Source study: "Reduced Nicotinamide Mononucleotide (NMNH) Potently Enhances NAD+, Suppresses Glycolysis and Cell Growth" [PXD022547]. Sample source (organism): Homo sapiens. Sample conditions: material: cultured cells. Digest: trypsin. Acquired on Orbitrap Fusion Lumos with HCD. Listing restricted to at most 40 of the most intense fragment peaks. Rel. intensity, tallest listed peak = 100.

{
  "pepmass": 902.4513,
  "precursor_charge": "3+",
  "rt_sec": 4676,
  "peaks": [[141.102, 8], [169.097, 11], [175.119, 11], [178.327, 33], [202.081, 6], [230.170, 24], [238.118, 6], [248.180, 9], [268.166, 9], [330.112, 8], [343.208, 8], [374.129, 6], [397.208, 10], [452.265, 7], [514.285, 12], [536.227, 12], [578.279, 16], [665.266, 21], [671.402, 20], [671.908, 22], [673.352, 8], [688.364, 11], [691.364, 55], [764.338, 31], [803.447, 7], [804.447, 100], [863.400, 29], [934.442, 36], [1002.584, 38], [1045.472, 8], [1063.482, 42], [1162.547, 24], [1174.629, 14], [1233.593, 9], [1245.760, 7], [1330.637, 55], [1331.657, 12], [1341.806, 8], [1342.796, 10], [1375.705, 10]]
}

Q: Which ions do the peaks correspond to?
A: {"141.102": "internal PA-CO", "169.097": "internal PA", "175.119": "y1", "202.081": "internal NS", "230.170": "intact tag", "268.166": "internal PAV", "374.129": "internal GDNS", "397.208": "internal PAVE", "536.227": "y4", "578.279": "b3", "665.266": "y5", "673.352": "b4-H2O", "691.364": "b4", "764.338": "y6", "804.447": "b5", "863.400": "y7", "934.442": "y8", "1002.584": "b7", "1045.472": "y9-H2O", "1063.482": "y9", "1162.547": "y10", "1174.629": "b9", "1233.593": "y11", "1330.637": "y12", "1375.705": "b11"}

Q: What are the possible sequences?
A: [+229.1629]-C[+57.0215]STLLVVGDNSPAVEAVVEC[+57.0215]NSR (99%)